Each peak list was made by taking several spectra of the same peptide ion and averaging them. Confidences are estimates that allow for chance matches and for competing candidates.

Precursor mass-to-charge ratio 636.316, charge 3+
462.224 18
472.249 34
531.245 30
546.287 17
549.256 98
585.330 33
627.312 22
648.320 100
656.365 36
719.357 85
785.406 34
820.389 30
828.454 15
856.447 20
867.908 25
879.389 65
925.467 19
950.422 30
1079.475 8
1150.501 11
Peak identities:
y_4 462.224
y_5 +S 549.256
y_6 +V 648.320
y_7 +A 719.357
y_8 +C(cam) 879.389
y_9 +A 950.422
y_10 +E 1079.475
y_11 +A 1150.501
y_17++ 867.908
b_6 531.245
b_9 +LIA 828.454
PGGFL internal 472.249
PGGFLI internal 585.330
Best hit: ATPGGFLIAEAC(cam)AVSESAR
Confidence: high
Close rivals: none
Matched intensity: 76%
Cleavages seen: 10 of 18
Order not fixed by the main ion series: A1-T2, P3-F6, E16-R19

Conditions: In terms of species, the sample is from Zea mays. Tandem mass spectra were obtained by CID.